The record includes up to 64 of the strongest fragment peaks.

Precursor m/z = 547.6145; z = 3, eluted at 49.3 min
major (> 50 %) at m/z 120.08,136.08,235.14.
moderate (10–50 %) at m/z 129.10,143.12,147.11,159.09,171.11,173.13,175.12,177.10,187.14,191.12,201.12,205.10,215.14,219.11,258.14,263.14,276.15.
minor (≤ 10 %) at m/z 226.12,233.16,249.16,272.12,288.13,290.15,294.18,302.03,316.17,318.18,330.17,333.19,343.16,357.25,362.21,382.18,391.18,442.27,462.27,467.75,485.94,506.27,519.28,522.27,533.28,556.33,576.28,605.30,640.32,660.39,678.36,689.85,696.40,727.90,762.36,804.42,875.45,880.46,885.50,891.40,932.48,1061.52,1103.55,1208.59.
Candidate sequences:
1) YVVAFEQWVKDEK (prob. 99%)
Intensity explained: 64% | Backbone bonds with an ion: 10 of 12 | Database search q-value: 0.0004
Annotation: {"136.08": "Y immonium", "120.08": "F immonium", "235.14": "a(2)", "129.10": "y(1)-H2O", "147.11": "y(1)", "263.14": "b(2)", "159.09": "W immonium", "143.12": "internal-VA-CO", "258.14": "y(2)-H2O", "191.12": "internal-AF-CO", "276.15": "y(2)", "171.11": "internal-VA", "219.11": "internal-AF", "804.42": "y(6)", "640.32": "y(10)++", "519.28": "y(4)", "689.85": "y(11)++", "391.18": "y(3)", "362.21": "b(3)", "1061.52": "y(8)", "1208.59": "y(9)", "318.18": "internal-VAF", "932.48": "y(7)"}

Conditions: The sample was digested using trypsin. Spectrometer: Q Exactive HF.